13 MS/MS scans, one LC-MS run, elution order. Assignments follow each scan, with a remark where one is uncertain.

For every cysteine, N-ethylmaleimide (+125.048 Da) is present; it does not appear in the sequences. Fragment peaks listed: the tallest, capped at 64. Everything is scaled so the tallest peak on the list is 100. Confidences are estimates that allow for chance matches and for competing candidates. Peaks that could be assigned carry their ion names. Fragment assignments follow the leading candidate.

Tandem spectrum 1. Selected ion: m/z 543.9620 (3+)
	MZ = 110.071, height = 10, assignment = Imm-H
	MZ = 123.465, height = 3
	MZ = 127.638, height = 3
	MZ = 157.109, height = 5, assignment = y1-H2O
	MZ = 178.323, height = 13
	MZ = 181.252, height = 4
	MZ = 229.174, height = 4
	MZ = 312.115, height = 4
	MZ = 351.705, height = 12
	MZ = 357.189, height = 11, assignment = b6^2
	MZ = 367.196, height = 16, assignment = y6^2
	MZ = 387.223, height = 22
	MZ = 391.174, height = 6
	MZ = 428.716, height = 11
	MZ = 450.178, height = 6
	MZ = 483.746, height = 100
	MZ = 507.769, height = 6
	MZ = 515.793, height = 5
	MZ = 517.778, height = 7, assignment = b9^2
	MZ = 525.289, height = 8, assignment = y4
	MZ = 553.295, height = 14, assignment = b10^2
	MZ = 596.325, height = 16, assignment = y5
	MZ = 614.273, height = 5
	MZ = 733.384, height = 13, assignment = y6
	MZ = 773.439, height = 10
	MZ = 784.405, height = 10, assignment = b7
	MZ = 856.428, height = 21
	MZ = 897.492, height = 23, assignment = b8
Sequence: RQQTQAALHAVHNR
Assignment confidence: 90%
Not ruled out: none found
PTMs: none
Formula: C67H112N28O20
Share of listed intensity explained: 36%
Precursor neutral mass: 1628.864 Da

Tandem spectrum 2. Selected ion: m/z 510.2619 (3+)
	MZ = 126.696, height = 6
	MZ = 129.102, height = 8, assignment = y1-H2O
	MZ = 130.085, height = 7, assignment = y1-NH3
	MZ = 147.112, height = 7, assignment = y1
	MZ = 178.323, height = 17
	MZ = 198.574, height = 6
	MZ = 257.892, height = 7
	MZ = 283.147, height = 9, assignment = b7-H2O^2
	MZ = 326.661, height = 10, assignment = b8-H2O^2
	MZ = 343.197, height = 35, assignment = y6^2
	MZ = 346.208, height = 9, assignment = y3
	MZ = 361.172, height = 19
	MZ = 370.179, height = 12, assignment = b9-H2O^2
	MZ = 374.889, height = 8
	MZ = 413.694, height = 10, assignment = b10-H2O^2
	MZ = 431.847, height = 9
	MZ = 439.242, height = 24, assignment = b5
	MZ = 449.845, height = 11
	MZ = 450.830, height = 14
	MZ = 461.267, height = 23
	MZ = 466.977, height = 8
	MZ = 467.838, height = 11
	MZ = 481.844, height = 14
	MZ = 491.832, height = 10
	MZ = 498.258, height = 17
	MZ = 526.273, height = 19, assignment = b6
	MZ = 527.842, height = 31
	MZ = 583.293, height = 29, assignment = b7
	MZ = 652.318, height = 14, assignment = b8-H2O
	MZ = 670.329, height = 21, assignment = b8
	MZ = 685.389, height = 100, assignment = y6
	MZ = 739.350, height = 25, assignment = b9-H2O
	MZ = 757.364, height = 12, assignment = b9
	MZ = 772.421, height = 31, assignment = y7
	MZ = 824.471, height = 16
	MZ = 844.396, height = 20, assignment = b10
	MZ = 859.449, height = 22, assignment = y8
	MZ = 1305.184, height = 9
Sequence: RGPGASGSSSPELAQK
Assignment confidence: 99%
Not ruled out: none found
PTMs: none
Formula: C62H105N21O24
Share of listed intensity explained: 64%
Precursor neutral mass: 1527.764 Da

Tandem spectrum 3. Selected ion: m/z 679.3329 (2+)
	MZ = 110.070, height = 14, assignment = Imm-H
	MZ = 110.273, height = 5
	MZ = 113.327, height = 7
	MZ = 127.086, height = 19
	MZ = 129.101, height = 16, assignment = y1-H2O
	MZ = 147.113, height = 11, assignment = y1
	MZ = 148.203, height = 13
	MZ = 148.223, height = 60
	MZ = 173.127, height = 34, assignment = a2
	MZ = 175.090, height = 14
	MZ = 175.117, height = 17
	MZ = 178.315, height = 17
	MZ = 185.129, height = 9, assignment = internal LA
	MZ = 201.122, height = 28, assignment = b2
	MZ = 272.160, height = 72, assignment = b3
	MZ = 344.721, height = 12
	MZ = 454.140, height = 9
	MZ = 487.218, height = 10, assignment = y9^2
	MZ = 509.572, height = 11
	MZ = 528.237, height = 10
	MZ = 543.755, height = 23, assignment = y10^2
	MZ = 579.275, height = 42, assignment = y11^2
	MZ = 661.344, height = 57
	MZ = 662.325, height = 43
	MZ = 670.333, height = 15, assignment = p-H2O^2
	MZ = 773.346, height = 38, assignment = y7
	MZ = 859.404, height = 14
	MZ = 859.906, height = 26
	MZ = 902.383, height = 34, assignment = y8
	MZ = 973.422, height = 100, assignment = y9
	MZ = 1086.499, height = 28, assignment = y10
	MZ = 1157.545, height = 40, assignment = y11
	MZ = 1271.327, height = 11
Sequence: SLAIAEHSESGEK
Assignment confidence: 99%
Not ruled out: none found
PTMs: none
Formula: C56H92N16O23
Share of listed intensity explained: 60%
Precursor neutral mass: 1356.651 Da

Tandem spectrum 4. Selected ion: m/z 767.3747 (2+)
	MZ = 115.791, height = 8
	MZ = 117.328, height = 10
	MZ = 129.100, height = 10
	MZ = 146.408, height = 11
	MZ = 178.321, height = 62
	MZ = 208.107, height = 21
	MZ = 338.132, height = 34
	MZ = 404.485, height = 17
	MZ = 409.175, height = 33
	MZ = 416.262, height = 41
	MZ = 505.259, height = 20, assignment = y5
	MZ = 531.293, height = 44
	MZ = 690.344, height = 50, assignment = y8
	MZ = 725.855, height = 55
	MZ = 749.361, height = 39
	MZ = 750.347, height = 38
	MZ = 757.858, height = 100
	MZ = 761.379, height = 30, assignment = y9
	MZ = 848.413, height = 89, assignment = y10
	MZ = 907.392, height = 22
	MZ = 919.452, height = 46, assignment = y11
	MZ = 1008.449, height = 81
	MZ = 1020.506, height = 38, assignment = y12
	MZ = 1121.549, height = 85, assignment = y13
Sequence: IGGGGATTASAGGAAGMAR
Assignment confidence: 90%
Not ruled out: none found
PTMs: none
Formula: C60H104N22O23S
Share of listed intensity explained: 36%
Protein match: protein-tyrosine-phosphatase (FGENESH: predicted gene_5.616, A0A0K3CFA7)
Protein positions: 674-692
Precursor neutral mass: 1532.735 Da

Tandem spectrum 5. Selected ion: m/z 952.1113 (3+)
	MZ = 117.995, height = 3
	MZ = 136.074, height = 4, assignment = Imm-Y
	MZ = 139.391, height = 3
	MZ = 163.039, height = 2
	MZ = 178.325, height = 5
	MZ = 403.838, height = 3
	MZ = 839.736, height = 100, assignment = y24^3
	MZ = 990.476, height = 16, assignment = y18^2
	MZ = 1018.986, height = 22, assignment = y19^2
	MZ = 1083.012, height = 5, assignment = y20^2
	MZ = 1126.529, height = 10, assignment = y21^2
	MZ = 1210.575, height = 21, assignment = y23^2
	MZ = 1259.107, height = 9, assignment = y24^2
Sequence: SSYPPASQGPPPGAGEQLSAEEEEQRR
Assignment confidence: 60%
Not ruled out: something unlisted (prob. 40%)
Precursor neutral mass: 2853.312 Da

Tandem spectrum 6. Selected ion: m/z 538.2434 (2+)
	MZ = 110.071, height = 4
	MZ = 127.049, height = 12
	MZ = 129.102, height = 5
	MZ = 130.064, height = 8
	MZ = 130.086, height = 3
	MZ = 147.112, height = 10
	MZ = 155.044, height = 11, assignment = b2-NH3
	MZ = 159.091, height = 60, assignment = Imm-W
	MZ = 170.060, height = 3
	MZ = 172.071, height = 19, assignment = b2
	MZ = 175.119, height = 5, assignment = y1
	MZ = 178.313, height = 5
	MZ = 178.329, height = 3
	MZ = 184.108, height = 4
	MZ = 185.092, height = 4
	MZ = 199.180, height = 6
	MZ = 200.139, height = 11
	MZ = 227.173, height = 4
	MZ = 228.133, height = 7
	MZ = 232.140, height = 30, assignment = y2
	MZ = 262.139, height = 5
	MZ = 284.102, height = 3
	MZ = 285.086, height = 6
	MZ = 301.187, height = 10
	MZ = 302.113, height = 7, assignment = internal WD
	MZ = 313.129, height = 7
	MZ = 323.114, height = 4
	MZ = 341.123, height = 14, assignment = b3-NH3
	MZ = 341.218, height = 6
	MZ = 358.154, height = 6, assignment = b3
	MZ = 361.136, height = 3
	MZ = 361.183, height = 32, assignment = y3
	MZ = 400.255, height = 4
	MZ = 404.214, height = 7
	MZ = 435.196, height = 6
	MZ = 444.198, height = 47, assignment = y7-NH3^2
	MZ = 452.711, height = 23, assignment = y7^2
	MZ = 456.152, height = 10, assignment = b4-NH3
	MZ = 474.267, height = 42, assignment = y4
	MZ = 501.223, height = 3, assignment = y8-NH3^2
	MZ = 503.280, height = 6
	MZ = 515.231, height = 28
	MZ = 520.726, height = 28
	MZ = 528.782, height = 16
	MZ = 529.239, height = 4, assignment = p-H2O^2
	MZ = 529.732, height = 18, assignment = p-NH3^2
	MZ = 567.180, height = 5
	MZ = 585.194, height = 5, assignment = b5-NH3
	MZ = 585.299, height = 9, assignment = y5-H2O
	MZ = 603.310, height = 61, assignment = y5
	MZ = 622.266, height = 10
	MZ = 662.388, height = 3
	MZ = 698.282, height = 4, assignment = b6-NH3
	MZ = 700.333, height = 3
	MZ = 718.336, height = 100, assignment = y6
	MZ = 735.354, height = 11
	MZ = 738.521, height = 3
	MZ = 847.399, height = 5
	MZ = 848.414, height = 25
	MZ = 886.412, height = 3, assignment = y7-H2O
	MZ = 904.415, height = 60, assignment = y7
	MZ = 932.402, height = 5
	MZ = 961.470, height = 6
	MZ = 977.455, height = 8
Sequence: GNWDELEGR
Assignment confidence: 99%
Not ruled out: none found
PTMs: none
Formula: C45H66N14O17
Share of listed intensity explained: 65%
Precursor neutral mass: 1074.472 Da

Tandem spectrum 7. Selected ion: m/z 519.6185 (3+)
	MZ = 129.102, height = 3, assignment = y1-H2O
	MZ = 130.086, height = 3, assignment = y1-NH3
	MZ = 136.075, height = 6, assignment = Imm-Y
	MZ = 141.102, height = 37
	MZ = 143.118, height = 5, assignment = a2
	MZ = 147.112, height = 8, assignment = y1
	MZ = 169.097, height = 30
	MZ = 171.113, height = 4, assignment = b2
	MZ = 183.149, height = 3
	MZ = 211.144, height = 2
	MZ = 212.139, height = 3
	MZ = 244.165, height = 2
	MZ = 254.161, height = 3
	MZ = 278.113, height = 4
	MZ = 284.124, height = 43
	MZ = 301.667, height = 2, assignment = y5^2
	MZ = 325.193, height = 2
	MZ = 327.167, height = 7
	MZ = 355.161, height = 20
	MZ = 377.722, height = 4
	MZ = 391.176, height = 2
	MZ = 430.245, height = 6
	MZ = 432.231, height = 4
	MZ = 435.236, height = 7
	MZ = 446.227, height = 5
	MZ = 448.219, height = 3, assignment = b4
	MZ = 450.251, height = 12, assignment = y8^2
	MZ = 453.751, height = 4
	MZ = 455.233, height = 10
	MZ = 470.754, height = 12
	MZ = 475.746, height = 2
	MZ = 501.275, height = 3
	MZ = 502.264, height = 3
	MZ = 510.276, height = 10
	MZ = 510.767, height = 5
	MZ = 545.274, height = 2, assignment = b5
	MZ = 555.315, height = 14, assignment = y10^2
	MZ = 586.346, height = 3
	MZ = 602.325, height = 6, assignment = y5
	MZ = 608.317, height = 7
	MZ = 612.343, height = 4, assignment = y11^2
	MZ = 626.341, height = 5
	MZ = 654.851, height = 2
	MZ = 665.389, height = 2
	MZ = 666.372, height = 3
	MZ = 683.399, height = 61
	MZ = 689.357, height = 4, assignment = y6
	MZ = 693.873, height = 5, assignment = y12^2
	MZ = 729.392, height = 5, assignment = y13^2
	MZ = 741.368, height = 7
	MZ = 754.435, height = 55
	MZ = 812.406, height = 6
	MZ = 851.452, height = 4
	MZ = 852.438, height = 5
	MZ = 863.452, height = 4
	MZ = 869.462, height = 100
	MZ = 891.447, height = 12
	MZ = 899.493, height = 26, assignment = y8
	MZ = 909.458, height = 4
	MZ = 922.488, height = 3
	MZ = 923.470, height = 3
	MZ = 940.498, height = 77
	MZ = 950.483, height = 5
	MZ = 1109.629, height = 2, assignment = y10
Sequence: VAYNPLPLSPSDRK
Assignment confidence: 99%
Not ruled out: none found
PTMs: none
Formula: C70H113N19O21
Share of listed intensity explained: 16%
Protein match: Cytidine deaminase (FGENESH: predicted gene_9.9, A0A0K3CJH5)
Protein positions: 2-15
Precursor neutral mass: 1555.834 Da

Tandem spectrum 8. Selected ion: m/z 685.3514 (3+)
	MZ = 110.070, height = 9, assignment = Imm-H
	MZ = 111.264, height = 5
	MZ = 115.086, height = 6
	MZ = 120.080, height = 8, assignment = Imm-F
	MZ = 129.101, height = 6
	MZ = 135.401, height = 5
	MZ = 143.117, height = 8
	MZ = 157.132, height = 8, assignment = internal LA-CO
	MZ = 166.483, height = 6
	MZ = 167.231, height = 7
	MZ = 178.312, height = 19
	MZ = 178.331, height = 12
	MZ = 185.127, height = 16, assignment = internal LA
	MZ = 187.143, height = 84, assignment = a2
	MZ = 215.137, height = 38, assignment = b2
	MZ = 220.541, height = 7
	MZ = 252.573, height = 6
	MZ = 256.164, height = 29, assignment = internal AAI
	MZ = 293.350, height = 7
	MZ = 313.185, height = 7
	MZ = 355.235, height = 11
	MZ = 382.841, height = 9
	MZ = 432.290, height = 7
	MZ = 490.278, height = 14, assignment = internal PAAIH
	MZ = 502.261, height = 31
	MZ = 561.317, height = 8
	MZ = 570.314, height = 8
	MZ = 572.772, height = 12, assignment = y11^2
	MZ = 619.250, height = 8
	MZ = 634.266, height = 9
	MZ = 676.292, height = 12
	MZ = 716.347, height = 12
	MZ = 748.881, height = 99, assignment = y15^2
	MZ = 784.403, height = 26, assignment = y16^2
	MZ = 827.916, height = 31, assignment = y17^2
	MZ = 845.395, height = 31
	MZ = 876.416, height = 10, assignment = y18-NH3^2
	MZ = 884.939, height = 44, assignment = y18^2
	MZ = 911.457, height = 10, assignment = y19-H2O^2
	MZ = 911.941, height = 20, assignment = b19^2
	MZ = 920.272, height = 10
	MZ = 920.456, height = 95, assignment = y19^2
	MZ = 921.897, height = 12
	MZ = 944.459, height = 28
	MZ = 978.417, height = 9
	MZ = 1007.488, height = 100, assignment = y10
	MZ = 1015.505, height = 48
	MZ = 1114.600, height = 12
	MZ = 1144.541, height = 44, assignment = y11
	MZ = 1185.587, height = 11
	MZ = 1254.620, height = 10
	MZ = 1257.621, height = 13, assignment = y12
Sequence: TLANSAPAAIHPSSVNFGSGR
Assignment confidence: 90%
Not ruled out: none found
PTMs: none
Formula: C88H140N28O29
Share of listed intensity explained: 65%
Precursor neutral mass: 2053.032 Da

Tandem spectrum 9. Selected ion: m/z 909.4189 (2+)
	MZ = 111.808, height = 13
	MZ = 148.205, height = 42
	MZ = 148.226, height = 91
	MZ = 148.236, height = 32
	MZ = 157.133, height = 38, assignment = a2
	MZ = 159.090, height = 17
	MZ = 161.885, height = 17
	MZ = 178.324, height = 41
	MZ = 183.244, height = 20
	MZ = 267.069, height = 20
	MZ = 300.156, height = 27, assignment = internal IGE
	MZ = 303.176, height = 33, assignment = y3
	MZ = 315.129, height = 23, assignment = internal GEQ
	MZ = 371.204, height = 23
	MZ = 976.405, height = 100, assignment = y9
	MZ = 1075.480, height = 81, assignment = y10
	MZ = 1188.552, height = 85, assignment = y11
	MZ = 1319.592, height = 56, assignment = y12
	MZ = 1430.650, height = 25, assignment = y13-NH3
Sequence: AIGEQMLVDEEQGDAGR
Assignment confidence: 90%
Not ruled out: none found
PTMs: none
Formula: C73H120N22O30S
Share of listed intensity explained: 60%
Precursor neutral mass: 1816.823 Da

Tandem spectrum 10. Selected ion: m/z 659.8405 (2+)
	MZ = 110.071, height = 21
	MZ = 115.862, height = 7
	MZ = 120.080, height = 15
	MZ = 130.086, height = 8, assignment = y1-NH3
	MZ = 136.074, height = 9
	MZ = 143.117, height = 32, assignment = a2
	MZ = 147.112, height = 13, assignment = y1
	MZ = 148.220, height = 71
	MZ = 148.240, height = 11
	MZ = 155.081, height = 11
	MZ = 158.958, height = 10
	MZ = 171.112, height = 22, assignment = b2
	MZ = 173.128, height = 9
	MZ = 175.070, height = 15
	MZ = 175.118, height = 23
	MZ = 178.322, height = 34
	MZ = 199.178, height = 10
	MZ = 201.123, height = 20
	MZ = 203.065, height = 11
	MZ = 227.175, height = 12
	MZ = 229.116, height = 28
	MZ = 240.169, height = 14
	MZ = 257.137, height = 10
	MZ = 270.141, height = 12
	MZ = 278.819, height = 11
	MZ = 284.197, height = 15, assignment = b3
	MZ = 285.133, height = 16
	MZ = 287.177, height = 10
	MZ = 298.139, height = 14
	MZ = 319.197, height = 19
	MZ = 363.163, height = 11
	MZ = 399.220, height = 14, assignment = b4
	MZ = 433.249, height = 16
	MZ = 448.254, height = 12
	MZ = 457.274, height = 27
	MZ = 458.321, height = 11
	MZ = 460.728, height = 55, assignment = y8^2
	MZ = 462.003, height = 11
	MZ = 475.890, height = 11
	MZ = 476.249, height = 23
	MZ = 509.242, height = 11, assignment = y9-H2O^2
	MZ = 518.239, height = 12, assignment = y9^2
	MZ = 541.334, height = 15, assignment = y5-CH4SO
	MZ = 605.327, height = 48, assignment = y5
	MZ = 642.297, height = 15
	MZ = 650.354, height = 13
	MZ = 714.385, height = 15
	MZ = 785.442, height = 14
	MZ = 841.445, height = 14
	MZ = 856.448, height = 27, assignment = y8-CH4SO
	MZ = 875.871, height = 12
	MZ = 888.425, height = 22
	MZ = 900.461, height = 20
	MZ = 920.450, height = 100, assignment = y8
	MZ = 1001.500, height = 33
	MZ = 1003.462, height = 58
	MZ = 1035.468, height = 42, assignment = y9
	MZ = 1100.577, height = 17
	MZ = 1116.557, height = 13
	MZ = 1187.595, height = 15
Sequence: GLIDPSMPITM[Oxidation]K
Assignment confidence: 90%
Not ruled out: none found
PTMs: oxidation on M11
Formula: C57H99N13O18S2
Share of listed intensity explained: 34%
Precursor neutral mass: 1317.666 Da

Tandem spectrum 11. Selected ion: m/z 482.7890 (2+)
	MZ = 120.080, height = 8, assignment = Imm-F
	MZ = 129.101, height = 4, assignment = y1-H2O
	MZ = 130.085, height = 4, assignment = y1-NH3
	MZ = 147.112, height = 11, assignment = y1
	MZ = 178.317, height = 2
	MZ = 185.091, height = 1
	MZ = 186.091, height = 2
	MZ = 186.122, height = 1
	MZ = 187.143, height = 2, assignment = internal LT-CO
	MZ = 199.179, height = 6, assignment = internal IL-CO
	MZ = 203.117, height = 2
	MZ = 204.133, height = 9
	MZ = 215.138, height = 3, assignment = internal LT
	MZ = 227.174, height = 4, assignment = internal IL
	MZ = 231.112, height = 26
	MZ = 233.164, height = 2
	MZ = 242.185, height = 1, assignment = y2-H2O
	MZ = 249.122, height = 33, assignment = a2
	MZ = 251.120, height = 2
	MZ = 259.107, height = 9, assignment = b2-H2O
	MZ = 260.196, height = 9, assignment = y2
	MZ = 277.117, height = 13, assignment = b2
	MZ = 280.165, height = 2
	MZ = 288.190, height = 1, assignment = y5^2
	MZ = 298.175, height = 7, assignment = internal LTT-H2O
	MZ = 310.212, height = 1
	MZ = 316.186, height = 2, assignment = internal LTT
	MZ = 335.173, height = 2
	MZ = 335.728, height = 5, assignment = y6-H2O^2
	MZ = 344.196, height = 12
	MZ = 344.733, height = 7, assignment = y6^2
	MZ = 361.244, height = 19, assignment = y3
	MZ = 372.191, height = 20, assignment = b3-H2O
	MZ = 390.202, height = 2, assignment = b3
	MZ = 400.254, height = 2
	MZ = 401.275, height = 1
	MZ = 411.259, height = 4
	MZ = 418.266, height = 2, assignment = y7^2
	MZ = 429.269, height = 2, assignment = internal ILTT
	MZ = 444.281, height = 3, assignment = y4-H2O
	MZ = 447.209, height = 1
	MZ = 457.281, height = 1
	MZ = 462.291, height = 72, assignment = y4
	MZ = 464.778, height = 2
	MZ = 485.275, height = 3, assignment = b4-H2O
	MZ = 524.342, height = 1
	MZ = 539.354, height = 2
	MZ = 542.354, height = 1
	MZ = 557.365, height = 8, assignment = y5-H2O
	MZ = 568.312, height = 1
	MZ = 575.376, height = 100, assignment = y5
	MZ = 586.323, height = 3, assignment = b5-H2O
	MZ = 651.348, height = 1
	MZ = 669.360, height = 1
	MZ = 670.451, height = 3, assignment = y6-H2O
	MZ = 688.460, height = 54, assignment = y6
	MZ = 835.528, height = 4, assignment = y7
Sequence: EFILTTLK
Assignment confidence: 99%
Not ruled out: none found
PTMs: none
Formula: C46H77N9O13
Share of listed intensity explained: 83%
Precursor neutral mass: 963.563 Da

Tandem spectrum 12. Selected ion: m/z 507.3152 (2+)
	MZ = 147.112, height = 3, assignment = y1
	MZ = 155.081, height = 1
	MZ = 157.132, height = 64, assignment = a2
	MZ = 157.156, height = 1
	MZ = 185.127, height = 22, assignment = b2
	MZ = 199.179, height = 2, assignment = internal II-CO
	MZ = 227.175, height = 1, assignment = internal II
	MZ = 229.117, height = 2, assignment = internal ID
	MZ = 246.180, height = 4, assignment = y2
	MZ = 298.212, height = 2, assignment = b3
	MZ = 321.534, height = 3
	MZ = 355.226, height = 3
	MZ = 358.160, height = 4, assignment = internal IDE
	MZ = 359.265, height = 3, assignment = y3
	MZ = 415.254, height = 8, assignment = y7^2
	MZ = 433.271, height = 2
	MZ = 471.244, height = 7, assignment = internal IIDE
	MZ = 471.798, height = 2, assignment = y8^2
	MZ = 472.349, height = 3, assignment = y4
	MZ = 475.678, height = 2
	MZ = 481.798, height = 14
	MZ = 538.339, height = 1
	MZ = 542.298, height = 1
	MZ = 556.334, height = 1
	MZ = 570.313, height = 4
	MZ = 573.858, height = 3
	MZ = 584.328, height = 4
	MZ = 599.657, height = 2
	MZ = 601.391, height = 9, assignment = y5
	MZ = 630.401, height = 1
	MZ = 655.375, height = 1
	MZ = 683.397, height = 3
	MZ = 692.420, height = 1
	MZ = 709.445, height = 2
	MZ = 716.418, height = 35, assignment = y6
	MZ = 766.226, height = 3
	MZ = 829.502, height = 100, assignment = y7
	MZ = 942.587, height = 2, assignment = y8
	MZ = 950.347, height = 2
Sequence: AIIDELLVK
Assignment confidence: 99%
Not ruled out: none found
PTMs: none
Formula: C47H84N10O14
Share of listed intensity explained: 83%
Precursor neutral mass: 1012.616 Da

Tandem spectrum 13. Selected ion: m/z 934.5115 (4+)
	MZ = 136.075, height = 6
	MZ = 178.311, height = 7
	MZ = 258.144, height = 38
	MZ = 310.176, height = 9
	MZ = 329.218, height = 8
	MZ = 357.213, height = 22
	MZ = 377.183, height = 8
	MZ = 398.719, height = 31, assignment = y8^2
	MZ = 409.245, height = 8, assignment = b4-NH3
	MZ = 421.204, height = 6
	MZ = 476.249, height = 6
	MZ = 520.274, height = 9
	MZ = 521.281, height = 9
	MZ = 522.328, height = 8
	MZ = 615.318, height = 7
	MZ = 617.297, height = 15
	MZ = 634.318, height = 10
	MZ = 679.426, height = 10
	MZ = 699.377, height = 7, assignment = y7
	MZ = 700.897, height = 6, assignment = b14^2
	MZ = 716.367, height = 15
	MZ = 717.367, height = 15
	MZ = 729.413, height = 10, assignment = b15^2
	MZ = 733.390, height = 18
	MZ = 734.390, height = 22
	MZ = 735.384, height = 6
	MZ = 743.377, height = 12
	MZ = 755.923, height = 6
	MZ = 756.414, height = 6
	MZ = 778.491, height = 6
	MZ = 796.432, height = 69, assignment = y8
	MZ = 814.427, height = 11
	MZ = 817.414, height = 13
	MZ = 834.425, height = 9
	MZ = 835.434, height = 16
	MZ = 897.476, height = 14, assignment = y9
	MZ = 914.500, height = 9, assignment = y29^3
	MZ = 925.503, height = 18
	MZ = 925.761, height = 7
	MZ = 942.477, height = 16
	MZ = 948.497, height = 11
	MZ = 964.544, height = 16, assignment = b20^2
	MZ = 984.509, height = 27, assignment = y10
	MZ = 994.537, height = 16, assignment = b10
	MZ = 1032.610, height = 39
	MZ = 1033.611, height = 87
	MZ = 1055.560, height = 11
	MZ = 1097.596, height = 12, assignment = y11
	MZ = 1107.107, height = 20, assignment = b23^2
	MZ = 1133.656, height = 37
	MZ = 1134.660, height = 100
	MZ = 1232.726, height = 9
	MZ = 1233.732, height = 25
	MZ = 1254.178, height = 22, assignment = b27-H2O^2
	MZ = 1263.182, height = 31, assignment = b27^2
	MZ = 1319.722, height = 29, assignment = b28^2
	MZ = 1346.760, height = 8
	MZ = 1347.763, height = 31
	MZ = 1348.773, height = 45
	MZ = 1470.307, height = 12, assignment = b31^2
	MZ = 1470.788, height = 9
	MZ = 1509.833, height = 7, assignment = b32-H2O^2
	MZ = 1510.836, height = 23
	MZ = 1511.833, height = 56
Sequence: KPLSPAPAMTPPLVGLGGSRPSTPGGTLLSTPPATSAPR
Assignment confidence: 90%
Not ruled out: none found
PTMs: none
Formula: C165H276N46O50S
Share of listed intensity explained: 29%
Precursor neutral mass: 3734.017 Da
Further peaks fit a co-eluting peptide: TGVVYNVTPSAVGVIVYK/2 at m/z 933.52, with b3 (258.144), y2 (310.176), b4 (357.213), b5 (520.274), y4 (522.328), b6 (634.318), b7 (733.390), y10 (1032.610), y11 (1133.656), y12 (1232.726), y13 (1346.760)

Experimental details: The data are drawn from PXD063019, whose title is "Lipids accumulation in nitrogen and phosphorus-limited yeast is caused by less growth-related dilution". The study covers Yarrowia lipolytica and Rhodotorula toruloides. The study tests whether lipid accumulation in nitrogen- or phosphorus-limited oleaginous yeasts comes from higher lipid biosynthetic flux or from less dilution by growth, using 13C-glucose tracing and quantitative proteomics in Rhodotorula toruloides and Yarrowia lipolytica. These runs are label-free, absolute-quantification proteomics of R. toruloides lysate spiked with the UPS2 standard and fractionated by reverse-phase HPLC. The digest was prepared with trypsin. Fragment ions were generated by HCD.